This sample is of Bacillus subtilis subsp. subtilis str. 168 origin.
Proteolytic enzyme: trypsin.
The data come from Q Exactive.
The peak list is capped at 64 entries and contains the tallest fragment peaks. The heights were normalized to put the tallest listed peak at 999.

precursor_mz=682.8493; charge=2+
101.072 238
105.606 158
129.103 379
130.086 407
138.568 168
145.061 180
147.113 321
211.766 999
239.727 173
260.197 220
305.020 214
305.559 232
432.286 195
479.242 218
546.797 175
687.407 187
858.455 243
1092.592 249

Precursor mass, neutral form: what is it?
The m/z less the proton mass (1.00728), all multiplied by 2, is 1363.684 Da.

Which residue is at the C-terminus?
Lysine (K).

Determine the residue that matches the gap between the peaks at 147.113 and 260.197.
Subtraction gives 113.084, which matches the residue mass of leucine or isoleucine (L/I) (113.084).

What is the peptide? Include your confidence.
  SGQPHGNPGTATLK [0.99]

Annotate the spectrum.
- 101.072: imm Q
- 129.103: y1-H2O
- 130.086: y1-NH3
- 145.061: b2
- 147.113: y1
- 260.197: y2
- 432.286: y4
- 546.797: y11++
- 687.407: y7
- 858.455: y9
- 1092.592: y11

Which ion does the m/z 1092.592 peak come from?
You are looking at y11 at m/z 1092.592, which corresponds to the last 11 residues (PHGNPGTATLK), charge 1+.

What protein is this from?
Putative dipeptidase YkvY (ykvY, O31689), residues 201 to 214.